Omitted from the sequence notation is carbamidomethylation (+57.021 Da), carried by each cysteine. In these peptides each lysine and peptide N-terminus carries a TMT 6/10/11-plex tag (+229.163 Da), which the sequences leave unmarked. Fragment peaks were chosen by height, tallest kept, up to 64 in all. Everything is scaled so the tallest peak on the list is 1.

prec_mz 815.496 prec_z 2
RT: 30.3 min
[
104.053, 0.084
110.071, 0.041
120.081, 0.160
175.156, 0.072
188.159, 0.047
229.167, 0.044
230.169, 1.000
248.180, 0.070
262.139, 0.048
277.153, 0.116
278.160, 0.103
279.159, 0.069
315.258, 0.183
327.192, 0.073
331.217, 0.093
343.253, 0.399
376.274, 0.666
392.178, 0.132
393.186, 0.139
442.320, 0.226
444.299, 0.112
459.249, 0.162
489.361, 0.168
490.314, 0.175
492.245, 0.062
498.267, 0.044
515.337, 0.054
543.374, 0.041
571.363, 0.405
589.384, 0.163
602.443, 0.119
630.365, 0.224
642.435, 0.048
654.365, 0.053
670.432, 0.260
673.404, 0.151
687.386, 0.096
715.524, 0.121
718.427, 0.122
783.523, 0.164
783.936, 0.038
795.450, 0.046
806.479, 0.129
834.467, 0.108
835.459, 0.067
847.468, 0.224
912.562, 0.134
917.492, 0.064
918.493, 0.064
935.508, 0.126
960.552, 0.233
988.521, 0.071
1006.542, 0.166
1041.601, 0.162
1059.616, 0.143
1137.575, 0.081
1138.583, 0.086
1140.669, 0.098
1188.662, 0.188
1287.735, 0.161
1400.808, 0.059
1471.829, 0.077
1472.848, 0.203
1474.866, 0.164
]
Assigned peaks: tag ion = 230.169; a1 = 315.258; b1 = 343.253; y1 = 376.274; b2 = 442.320; y2 = 490.314; a3 = 543.374; b3 = 571.363; y3 = 589.384; a4 = 642.435; b4 = 670.432; y4 = 718.427; b5 = 783.523; precursor-H2O++ = 806.479; y5 = 847.468; b6 = 912.562; y6 = 960.552; b7 = 1041.601; y7 = 1059.616; b8 = 1140.669; y8 = 1188.662; y9 = 1287.735
Sequences that fit:
  LVEVIEEVNK (firm)
Modified residues: only the fixed ones | Chemical formula: C68[13C]8H130N14[15N]2O22 | Taxon: Gallus gallus | Neutral mass: 1628.977 Da | Order not fixed by the main ion series: none

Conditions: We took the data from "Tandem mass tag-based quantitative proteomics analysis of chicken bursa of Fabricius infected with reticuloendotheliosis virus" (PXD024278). Species sampled: Gallus gallus. Recorded for this sample: strain: specific-pathogen-free chicken; material: bursa of Fabricius; fraction: 8. Peptides were generated by digestion with trypsin. The peptide ions were fragmented by HCD; the mass spectrometer was Q Exactive Plus.